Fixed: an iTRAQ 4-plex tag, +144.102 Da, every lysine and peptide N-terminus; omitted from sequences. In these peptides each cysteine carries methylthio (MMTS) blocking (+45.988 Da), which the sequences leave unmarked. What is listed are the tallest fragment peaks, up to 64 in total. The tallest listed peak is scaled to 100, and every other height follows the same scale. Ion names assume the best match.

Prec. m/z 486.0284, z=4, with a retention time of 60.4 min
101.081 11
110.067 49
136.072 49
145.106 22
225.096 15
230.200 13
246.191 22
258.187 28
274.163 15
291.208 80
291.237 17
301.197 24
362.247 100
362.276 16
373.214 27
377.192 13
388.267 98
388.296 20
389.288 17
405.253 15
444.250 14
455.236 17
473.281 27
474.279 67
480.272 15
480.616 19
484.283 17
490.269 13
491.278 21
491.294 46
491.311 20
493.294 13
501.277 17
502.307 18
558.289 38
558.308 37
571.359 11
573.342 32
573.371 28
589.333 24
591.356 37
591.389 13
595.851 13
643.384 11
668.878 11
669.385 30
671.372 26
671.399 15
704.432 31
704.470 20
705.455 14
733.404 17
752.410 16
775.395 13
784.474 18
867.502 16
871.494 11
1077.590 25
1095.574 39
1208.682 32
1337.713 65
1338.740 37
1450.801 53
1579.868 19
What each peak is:
362.247  y2 +AK
491.294  y3 +E
373.214  b2 +LD
444.250  b3 +A
501.277  b4 +G
558.308  b5 +G
671.372  b6 +I
784.474  b7 +L
871.494  b8 +S
1095.574  b10 +HS
1208.682  b11 +I
1337.713  b12 +E
1450.801  b13 +L
1579.868  b14 +E
473.281  y3-H2O
1077.590  b10-H2O
230.200  a1
643.384  a6
First choice: LDAGGILSHSIELEAK, probability 0.99
Elemental formula: C80[13C]6H145N21[15N]2O27 | Theoretical neutral mass: 1940.0822 Da | Mass error: +1.2 ppm | Order taken from the database: L1-D2, H9-S10, A15-K16

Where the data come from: The sample derives from Arabidopsis thaliana. The study searched for proteins downstream of the ubiquitin-conjugating enzyme PHO2 in Arabidopsis roots. It used iTRAQ-labelled quantitative membrane proteomics, comparing wild type and the pho2 mutant under two phosphate growth conditions, with SCX-fractionated replicate sets. Enzymatic digestion was performed using trypsin. Which instrument? TripleTOF 5600.